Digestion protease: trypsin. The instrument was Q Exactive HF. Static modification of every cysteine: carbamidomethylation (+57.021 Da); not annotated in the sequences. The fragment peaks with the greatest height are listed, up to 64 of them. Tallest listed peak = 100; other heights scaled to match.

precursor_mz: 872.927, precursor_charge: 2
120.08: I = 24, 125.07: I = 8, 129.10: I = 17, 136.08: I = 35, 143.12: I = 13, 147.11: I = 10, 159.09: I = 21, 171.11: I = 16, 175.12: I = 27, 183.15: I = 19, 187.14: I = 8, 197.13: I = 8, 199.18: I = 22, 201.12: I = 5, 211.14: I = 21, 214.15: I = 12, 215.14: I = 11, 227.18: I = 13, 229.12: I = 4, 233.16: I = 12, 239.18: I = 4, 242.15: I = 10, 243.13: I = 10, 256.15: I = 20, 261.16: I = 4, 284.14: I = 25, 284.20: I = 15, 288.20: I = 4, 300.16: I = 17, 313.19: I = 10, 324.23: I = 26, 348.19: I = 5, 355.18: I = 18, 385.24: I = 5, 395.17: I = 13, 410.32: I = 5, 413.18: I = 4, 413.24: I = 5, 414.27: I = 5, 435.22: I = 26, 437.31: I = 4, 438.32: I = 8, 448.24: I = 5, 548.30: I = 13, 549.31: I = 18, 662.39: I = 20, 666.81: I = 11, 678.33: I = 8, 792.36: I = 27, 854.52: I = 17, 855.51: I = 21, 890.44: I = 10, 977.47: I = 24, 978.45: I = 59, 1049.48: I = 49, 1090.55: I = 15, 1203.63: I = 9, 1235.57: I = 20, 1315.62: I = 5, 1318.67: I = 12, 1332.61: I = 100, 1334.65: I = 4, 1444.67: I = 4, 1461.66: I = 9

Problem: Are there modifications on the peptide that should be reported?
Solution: No, there is none to report.

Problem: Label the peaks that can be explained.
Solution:
143.12	a2
159.09	W immonium
171.11	b2
175.12	y1
284.20	b3
288.20	y2
300.16	GIE internal
355.18	PWA internal
385.24	a4
395.17	EPW-18 internal
413.18	EPW internal
413.24	b4
448.24	y3
666.81	y10(2+)
678.33	y5
792.36	y6
978.45	y7
1049.48	y8
1235.57	y9
1332.61	y10
1461.66	y11

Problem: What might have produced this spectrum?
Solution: LGIEPWAWNTECLR (0.99)
Likely interfering peptide: QLAIDLISPTAMTVDR (2+, m/z 872.47): b2 242.15, b3 313.19, y8 890.44, y9 977.47, y10 1090.55, y12 1318.67